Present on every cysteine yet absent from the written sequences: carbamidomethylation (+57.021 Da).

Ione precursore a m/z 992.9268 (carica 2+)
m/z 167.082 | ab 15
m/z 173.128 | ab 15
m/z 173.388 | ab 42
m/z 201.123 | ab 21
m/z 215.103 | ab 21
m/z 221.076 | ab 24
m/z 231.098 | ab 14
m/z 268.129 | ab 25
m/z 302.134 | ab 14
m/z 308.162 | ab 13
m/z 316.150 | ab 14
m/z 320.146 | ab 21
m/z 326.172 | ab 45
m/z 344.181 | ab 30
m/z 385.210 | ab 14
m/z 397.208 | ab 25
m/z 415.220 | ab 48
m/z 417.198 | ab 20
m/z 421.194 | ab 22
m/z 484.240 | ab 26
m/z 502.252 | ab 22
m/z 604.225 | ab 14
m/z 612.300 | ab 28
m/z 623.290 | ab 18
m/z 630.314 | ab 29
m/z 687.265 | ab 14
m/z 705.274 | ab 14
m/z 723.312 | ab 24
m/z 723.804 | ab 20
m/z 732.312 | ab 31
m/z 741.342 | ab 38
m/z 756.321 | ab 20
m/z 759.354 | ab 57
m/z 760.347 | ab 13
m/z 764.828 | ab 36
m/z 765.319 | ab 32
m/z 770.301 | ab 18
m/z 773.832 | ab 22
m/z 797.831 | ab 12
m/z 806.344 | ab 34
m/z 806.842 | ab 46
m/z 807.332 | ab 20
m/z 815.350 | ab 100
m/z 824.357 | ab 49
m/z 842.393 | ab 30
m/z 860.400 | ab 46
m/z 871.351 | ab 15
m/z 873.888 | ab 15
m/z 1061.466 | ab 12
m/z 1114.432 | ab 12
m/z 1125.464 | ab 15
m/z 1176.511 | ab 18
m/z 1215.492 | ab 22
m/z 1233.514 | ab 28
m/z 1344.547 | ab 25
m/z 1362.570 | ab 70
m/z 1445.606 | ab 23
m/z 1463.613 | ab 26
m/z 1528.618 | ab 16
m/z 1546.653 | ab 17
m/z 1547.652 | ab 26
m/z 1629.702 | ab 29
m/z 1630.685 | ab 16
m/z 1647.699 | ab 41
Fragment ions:
1362.57 b13
759.35 b7
415.22 b4
860.40 b8
326.17 b3-H2O
1647.70 b16-H2O
741.34 b7-H2O
842.39 b8-H2O
344.18 b3
630.31 b6
612.30 b6-H2O
1233.51 b12
484.24 b5-H2O
1547.65 b15-NH3
1463.61 b14
397.21 b4-H2O
1344.55 b13-H2O
221.08 y2
1445.61 b14-H2O
421.19 y4
502.25 b5
201.12 int TV
320.15 y3
215.10 int VD
417.20 int TTVD
1176.51 b11
623.29 y6
1546.65 b15-H2O
1125.46 y11
173.13 int TV-CO
316.15 int TVD
231.10 b2
302.13 y3-H2O
1061.47 b10
Plausible peptides:
#1 ETLASQETSNDGETTTVDS [0.99]
Elemental formula: C77H125N21O40
Error: -0.1 ppm
Matched intensity: 55%
Bond coverage: 15 of 18
Protein's organism: Ferrimicrobium acidiphilum
Precursor neutral mass: 1983.839 Da

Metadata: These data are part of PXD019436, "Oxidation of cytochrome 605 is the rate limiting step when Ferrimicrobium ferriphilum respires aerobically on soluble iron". This sample is of Ferrimicrobium acidiphilum DSM 19497 origin. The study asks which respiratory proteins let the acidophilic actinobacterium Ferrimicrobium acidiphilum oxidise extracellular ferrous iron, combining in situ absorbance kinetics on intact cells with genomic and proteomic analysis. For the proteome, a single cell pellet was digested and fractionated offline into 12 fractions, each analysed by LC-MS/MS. Digested with trypsin. For these measurements the instrument was Orbitrap Fusion and fragmentation was done by HCD.